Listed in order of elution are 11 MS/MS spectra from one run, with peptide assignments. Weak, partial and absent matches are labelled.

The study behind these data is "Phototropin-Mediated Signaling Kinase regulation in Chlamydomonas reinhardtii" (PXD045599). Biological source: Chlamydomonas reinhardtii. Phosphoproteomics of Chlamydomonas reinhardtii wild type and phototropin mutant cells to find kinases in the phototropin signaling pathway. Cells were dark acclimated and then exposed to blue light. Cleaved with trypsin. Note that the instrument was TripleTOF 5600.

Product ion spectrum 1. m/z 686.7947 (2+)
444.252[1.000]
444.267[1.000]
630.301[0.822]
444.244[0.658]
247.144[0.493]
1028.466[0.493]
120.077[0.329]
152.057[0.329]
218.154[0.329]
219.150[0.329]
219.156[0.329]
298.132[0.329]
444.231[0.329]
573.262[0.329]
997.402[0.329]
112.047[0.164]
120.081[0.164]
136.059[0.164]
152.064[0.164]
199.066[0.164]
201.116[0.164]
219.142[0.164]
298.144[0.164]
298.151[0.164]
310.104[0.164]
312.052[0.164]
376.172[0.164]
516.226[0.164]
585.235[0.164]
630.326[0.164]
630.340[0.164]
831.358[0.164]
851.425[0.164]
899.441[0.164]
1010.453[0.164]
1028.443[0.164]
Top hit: VFES(ph)EAGEPEAK
Confidence: very likely
Share of listed intensity explained: 32%; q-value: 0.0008; Organism: Chlamydomonas reinhardtii
Peak labels:
444.252[1.000] = unassigned
444.267[1.000] = unassigned
630.301[0.822] = y6
444.244[0.658] = y4
247.144[0.493] = b2
1028.466[0.493] = unassigned
120.077[0.329] = unassigned
152.057[0.329] = unassigned
218.154[0.329] = y2
219.150[0.329] = a2
219.156[0.329] = unassigned
298.132[0.329] = unassigned
444.231[0.329] = unassigned
573.262[0.329] = unassigned
997.402[0.329] = y9
112.047[0.164] = unassigned
120.081[0.164] = immonium F
136.059[0.164] = unassigned
152.064[0.164] = unassigned
199.066[0.164] = unassigned
201.116[0.164] = unassigned
219.142[0.164] = unassigned
298.144[0.164] = unassigned
298.151[0.164] = unassigned
310.104[0.164] = unassigned
312.052[0.164] = unassigned
376.172[0.164] = unassigned
516.226[0.164] = unassigned
585.235[0.164] = unassigned
630.326[0.164] = unassigned
630.340[0.164] = unassigned
831.358[0.164] = b8-H3PO4
851.425[0.164] = unassigned
899.441[0.164] = unassigned
1010.453[0.164] = unassigned
1028.443[0.164] = y10-H3PO4

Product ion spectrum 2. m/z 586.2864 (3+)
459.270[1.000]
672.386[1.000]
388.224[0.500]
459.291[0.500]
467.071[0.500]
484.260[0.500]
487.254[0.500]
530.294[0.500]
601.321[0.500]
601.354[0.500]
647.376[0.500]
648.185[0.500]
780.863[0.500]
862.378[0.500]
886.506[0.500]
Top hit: VPAAGGGHS(ph)GDVAAAAAAAR
Confidence: very likely
Share of listed intensity explained: 47%; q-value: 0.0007; Organism: Chlamydomonas reinhardtii
Peak labels:
459.270[1.000] = y5
672.386[1.000] = y8
388.224[0.500] = y4
459.291[0.500] = unassigned
467.071[0.500] = unassigned
484.260[0.500] = unassigned
487.254[0.500] = unassigned
530.294[0.500] = y6
601.321[0.500] = unassigned
601.354[0.500] = y7
647.376[0.500] = unassigned
648.185[0.500] = unassigned
780.863[0.500] = y18++
862.378[0.500] = unassigned
886.506[0.500] = unassigned

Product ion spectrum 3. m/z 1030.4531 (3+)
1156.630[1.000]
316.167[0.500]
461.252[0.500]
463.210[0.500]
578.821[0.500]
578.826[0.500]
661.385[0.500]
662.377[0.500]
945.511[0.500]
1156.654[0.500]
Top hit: DGNGGGSEGSGSGY(ph)SPSSSPEPGGNGLLSQSAR
Confidence: long shot
Alternatives: DGNGGGSEGSGSGYSPSSS(ph)PEPGGNGLLSQSAR [long shot]; DGNGGGSEGSGSGYS(ph)PSSSPEPGGNGLLSQSAR [long shot]
Peak labels under the best match:
1156.630[1.000] = y12
316.167[0.500] = y3-NH3
461.252[0.500] = y4
463.210[0.500] = unassigned
578.821[0.500] = unassigned
578.826[0.500] = unassigned
661.385[0.500] = unassigned
662.377[0.500] = unassigned
945.511[0.500] = y9
1156.654[0.500] = unassigned

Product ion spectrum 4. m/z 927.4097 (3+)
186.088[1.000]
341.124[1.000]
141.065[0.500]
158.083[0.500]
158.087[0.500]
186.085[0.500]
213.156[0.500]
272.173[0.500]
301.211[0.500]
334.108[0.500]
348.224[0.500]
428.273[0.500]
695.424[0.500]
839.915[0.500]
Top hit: NAGSDAEDEDIILDDDDDS(ph)PVARPR
Confidence: toss-up
Peak labels:
186.088[1.000] = b2
341.124[1.000] = unassigned
141.065[0.500] = unassigned
158.083[0.500] = unassigned
158.087[0.500] = unassigned
186.085[0.500] = unassigned
213.156[0.500] = unassigned
272.173[0.500] = y2
301.211[0.500] = unassigned
334.108[0.500] = unassigned
348.224[0.500] = y6++
428.273[0.500] = y3
695.424[0.500] = y6
839.915[0.500] = y15-H3PO4++

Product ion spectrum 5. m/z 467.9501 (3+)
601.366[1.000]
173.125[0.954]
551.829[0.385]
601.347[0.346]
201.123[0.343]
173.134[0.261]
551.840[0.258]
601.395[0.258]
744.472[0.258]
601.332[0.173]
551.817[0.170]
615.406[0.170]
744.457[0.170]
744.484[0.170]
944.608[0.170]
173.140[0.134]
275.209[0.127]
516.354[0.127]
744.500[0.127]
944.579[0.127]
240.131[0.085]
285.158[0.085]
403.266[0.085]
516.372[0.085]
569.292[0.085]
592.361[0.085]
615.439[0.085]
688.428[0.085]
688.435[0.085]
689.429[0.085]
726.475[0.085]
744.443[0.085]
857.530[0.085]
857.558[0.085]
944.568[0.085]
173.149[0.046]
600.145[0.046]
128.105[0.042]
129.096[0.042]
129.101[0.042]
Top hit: SIVGTSLEVIQKK
Confidence: near certain
Share of listed intensity explained: 36%; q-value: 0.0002; Organism: Chlamydomonas reinhardtii
Peak labels:
601.366[1.000] = y11++
173.125[0.954] = unassigned
551.829[0.385] = y10++
601.347[0.346] = unassigned
201.123[0.343] = b2
173.134[0.261] = unassigned
551.840[0.258] = unassigned
601.395[0.258] = unassigned
744.472[0.258] = unassigned
601.332[0.173] = unassigned
551.817[0.170] = unassigned
615.406[0.170] = unassigned
744.457[0.170] = y6
744.484[0.170] = unassigned
944.608[0.170] = unassigned
173.140[0.134] = unassigned
275.209[0.127] = y2
516.354[0.127] = y4
744.500[0.127] = unassigned
944.579[0.127] = y8
240.131[0.085] = unassigned
285.158[0.085] = unassigned
403.266[0.085] = y3
516.372[0.085] = unassigned
569.292[0.085] = unassigned
592.361[0.085] = y11-H2O++
615.439[0.085] = unassigned
688.428[0.085] = unassigned
688.435[0.085] = unassigned
689.429[0.085] = unassigned
726.475[0.085] = unassigned
744.443[0.085] = unassigned
857.530[0.085] = unassigned
857.558[0.085] = y7
944.568[0.085] = unassigned
173.149[0.046] = unassigned
600.145[0.046] = unassigned
128.105[0.042] = unassigned
129.096[0.042] = unassigned
129.101[0.042] = y1-H2O

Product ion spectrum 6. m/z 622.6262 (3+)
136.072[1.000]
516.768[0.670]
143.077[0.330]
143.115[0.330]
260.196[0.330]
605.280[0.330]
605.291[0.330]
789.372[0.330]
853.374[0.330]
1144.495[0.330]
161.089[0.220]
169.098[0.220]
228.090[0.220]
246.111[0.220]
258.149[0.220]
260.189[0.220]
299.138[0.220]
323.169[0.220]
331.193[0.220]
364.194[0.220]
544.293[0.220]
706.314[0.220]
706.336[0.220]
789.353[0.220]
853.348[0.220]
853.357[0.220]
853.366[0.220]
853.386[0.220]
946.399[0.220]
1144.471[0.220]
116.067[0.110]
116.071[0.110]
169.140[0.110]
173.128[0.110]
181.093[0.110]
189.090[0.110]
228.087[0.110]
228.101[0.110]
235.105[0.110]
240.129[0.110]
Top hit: STGISLYYQM(ox)TDDDLK
Confidence: very likely
Share of listed intensity explained: 20%; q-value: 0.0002; Organism: Chlamydomonas reinhardtii
Peak labels:
136.072[1.000] = unassigned
516.768[0.670] = unassigned
143.077[0.330] = unassigned
143.115[0.330] = unassigned
260.196[0.330] = y2
605.280[0.330] = y5
605.291[0.330] = unassigned
789.372[0.330] = unassigned
853.374[0.330] = unassigned
1144.495[0.330] = unassigned
161.089[0.220] = a2
169.098[0.220] = unassigned
228.090[0.220] = unassigned
246.111[0.220] = b3
258.149[0.220] = unassigned
260.189[0.220] = unassigned
299.138[0.220] = unassigned
323.169[0.220] = unassigned
331.193[0.220] = unassigned
364.194[0.220] = unassigned
544.293[0.220] = unassigned
706.314[0.220] = unassigned
706.336[0.220] = y6
789.353[0.220] = unassigned
853.348[0.220] = unassigned
853.357[0.220] = y7
853.366[0.220] = unassigned
853.386[0.220] = unassigned
946.399[0.220] = unassigned
1144.471[0.220] = y9
116.067[0.110] = unassigned
116.071[0.110] = unassigned
169.140[0.110] = unassigned
173.128[0.110] = unassigned
181.093[0.110] = unassigned
189.090[0.110] = b2
228.087[0.110] = unassigned
228.101[0.110] = b3-H2O
235.105[0.110] = unassigned
240.129[0.110] = unassigned

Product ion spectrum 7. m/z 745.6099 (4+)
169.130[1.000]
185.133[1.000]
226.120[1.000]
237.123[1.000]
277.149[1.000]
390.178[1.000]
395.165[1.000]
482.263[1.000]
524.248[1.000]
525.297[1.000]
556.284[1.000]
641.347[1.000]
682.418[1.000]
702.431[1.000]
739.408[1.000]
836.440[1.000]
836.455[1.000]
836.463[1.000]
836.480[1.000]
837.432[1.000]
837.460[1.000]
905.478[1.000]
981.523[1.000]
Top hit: LALAQANEVAASALES(ph)VDET(ph)PVSATYAK
Confidence: long shot
Alternatives: LALAQANEVAAS(ph)ALES(ph)VDETPVSATYAK [long shot]; LALAQANEVAAS(ph)ALESVDET(ph)PVSATYAK [long shot]
Peak labels under the best match:
169.130[1.000] = unassigned
185.133[1.000] = unassigned
226.120[1.000] = unassigned
237.123[1.000] = unassigned
277.149[1.000] = y5++
390.178[1.000] = unassigned
395.165[1.000] = unassigned
482.263[1.000] = y4
524.248[1.000] = unassigned
525.297[1.000] = unassigned
556.284[1.000] = unassigned
641.347[1.000] = unassigned
682.418[1.000] = unassigned
702.431[1.000] = unassigned
739.408[1.000] = y7
836.440[1.000] = unassigned
836.455[1.000] = y8
836.463[1.000] = unassigned
836.480[1.000] = unassigned
837.432[1.000] = unassigned
837.460[1.000] = unassigned
905.478[1.000] = unassigned
981.523[1.000] = b10

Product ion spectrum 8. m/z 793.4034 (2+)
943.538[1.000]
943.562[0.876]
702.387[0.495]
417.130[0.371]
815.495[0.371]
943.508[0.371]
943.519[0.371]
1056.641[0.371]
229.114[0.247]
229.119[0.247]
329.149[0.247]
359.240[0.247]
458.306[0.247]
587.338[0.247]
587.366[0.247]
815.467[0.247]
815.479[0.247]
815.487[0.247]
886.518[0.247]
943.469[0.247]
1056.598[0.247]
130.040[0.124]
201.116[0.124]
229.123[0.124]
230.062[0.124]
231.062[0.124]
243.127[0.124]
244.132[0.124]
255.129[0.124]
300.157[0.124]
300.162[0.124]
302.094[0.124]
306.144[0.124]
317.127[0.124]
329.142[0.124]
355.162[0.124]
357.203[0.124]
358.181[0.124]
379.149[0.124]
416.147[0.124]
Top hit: LDADDLGAIDEVLAR
Confidence: near certain
Share of listed intensity explained: 23%; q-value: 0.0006; Organism: Chlamydomonas reinhardtii
Peak labels:
943.538[1.000] = unassigned
943.562[0.876] = unassigned
702.387[0.495] = y6
417.130[0.371] = unassigned
815.495[0.371] = unassigned
943.508[0.371] = unassigned
943.519[0.371] = y9
1056.641[0.371] = unassigned
229.114[0.247] = unassigned
229.119[0.247] = b2
329.149[0.247] = unassigned
359.240[0.247] = y3
458.306[0.247] = y4
587.338[0.247] = unassigned
587.366[0.247] = unassigned
815.467[0.247] = y7
815.479[0.247] = unassigned
815.487[0.247] = unassigned
886.518[0.247] = unassigned
943.469[0.247] = unassigned
1056.598[0.247] = y10
130.040[0.124] = unassigned
201.116[0.124] = unassigned
229.123[0.124] = unassigned
230.062[0.124] = unassigned
231.062[0.124] = unassigned
243.127[0.124] = unassigned
244.132[0.124] = unassigned
255.129[0.124] = unassigned
300.157[0.124] = b3
300.162[0.124] = unassigned
302.094[0.124] = unassigned
306.144[0.124] = unassigned
317.127[0.124] = unassigned
329.142[0.124] = unassigned
355.162[0.124] = unassigned
357.203[0.124] = unassigned
358.181[0.124] = unassigned
379.149[0.124] = unassigned
416.147[0.124] = unassigned

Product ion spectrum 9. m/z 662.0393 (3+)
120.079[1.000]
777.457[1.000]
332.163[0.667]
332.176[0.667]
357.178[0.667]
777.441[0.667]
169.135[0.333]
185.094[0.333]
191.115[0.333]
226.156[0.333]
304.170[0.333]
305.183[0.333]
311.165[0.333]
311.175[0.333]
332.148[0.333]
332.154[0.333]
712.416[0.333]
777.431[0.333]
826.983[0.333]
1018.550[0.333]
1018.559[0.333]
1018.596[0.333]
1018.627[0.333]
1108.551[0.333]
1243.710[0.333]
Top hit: (ac)-AAFVPVNPKPFLQDLTGK
Confidence: very likely
Share of listed intensity explained: 48%; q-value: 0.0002; Organism: Chlamydomonas reinhardtii
Peak labels:
120.079[1.000] = immonium F
777.457[1.000] = unassigned
332.163[0.667] = b3
332.176[0.667] = unassigned
357.178[0.667] = int. LQD
777.441[0.667] = y14++
169.135[0.333] = unassigned
185.094[0.333] = b2
191.115[0.333] = unassigned
226.156[0.333] = unassigned
304.170[0.333] = a3
305.183[0.333] = y3
311.165[0.333] = unassigned
311.175[0.333] = int. PVN
332.148[0.333] = unassigned
332.154[0.333] = unassigned
712.416[0.333] = unassigned
777.431[0.333] = unassigned
826.983[0.333] = y15++
1018.550[0.333] = unassigned
1018.559[0.333] = y9
1018.596[0.333] = unassigned
1018.627[0.333] = unassigned
1108.551[0.333] = unassigned
1243.710[0.333] = y11

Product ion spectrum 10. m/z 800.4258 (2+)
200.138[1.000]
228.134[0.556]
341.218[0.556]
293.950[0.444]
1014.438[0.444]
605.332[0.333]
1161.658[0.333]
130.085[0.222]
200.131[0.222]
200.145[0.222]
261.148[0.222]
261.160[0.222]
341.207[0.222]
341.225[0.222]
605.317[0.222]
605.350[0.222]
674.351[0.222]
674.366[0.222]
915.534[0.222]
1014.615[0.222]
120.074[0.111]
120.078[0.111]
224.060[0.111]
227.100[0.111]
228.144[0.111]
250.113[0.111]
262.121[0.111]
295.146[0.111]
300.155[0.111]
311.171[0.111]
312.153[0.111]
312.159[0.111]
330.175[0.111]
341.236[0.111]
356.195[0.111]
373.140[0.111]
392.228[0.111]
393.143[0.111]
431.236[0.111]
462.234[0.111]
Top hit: NILFVIQS(ph)PDVFK
Confidence: very likely
Share of listed intensity explained: 34%; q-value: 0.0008; Organism: Chlamydomonas reinhardtii
Peak labels:
200.138[1.000] = a2
228.134[0.556] = b2
341.218[0.556] = b3
293.950[0.444] = unassigned
1014.438[0.444] = unassigned
605.332[0.333] = y5
1161.658[0.333] = unassigned
130.085[0.222] = y1-NH3
200.131[0.222] = unassigned
200.145[0.222] = unassigned
261.148[0.222] = unassigned
261.160[0.222] = unassigned
341.207[0.222] = unassigned
341.225[0.222] = unassigned
605.317[0.222] = unassigned
605.350[0.222] = unassigned
674.351[0.222] = y6-H3PO4
674.366[0.222] = unassigned
915.534[0.222] = unassigned
1014.615[0.222] = unassigned
120.074[0.111] = unassigned
120.078[0.111] = unassigned
224.060[0.111] = unassigned
227.100[0.111] = unassigned
228.144[0.111] = unassigned
250.113[0.111] = unassigned
262.121[0.111] = unassigned
295.146[0.111] = unassigned
300.155[0.111] = unassigned
311.171[0.111] = unassigned
312.153[0.111] = int. PDV
312.159[0.111] = unassigned
330.175[0.111] = unassigned
341.236[0.111] = unassigned
356.195[0.111] = unassigned
373.140[0.111] = unassigned
392.228[0.111] = unassigned
393.143[0.111] = unassigned
431.236[0.111] = unassigned
462.234[0.111] = unassigned

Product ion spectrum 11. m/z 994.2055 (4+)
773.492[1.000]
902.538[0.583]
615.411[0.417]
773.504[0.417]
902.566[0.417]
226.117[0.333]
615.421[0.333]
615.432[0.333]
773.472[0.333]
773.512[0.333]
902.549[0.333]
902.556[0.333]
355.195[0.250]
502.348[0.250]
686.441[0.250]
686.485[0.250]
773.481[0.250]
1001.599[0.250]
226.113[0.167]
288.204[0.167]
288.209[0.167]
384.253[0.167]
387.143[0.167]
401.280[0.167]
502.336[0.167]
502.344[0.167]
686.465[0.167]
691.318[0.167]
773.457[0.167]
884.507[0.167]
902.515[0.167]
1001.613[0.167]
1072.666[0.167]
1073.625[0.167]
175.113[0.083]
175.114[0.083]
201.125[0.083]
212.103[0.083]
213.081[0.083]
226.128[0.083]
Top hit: EGAES(ph)DEEQEEEADPQVVAQHEAATAAAVESALTLIR
Confidence: toss-up
Alternatives: EGAESDEEQEEEADPQVVAQHEAAT(ph)AAAVESALTLIR [long shot]
Peak labels under the best match:
773.492[1.000] = y7
902.538[0.583] = y8
615.411[0.417] = unassigned
773.504[0.417] = unassigned
902.566[0.417] = unassigned
226.117[0.333] = unassigned
615.421[0.333] = y5
615.432[0.333] = unassigned
773.472[0.333] = unassigned
773.512[0.333] = unassigned
902.549[0.333] = unassigned
902.556[0.333] = unassigned
355.195[0.250] = unassigned
502.348[0.250] = unassigned
686.441[0.250] = unassigned
686.485[0.250] = unassigned
773.481[0.250] = unassigned
1001.599[0.250] = y9
226.113[0.167] = unassigned
288.204[0.167] = y2
288.209[0.167] = unassigned
384.253[0.167] = unassigned
387.143[0.167] = unassigned
401.280[0.167] = unassigned
502.336[0.167] = y4
502.344[0.167] = unassigned
686.465[0.167] = y6
691.318[0.167] = unassigned
773.457[0.167] = unassigned
884.507[0.167] = unassigned
902.515[0.167] = unassigned
1001.613[0.167] = unassigned
1072.666[0.167] = unassigned
1073.625[0.167] = unassigned
175.113[0.083] = unassigned
175.114[0.083] = unassigned
201.125[0.083] = unassigned
212.103[0.083] = unassigned
213.081[0.083] = unassigned
226.128[0.083] = unassigned